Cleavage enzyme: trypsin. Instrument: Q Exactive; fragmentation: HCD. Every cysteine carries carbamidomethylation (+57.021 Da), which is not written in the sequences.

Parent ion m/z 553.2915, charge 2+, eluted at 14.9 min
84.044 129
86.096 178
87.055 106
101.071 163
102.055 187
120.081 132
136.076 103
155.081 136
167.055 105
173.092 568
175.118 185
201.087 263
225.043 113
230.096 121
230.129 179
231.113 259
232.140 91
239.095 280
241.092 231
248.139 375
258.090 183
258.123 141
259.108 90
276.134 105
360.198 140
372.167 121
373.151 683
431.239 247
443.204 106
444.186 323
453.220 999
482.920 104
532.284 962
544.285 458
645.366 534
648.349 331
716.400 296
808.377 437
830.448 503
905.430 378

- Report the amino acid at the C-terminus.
  R, arginine.

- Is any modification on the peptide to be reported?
  Nope.

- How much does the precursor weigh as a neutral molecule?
  Applying (m/z − 1.00728) × 2 yields 1104.568 Da.

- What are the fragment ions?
  175.12 y1 | 232.14 y2 | 360.20 y3 | 431.24 y4 | 532.28 y5 | 645.37 y6 | 716.40 y7 | 830.45 y8 | 276.13 b2 | 258.12 b2-18 | 259.11 b2-17 | 372.17 b3-18 | 373.15 b3-17 | 443.20 b4-18 | 444.19 b4-17 | 101.07 a1 | 248.14 a2 | 544.29 precursor-18^2+ | 155.08 internal-TA-18 | 173.09 internal-TA | 84.04 immonium Q-17 | 86.10 immonium L/I | 87.06 immonium N | 120.08 immonium F

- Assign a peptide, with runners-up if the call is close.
  QFNAITAQGR 99%

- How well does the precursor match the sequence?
  Since the calculated m/z is 553.2911, the error works out to +0.8 ppm.

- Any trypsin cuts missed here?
  None.

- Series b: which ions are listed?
  b2.

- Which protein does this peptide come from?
  Probable pectinesterase/pectinesterase inhibitor 41 (PME41, Q8RXK7, Arabidopsis thaliana), residues 434 to 443; the same sequence is also encoded elsewhere (other genes: 17).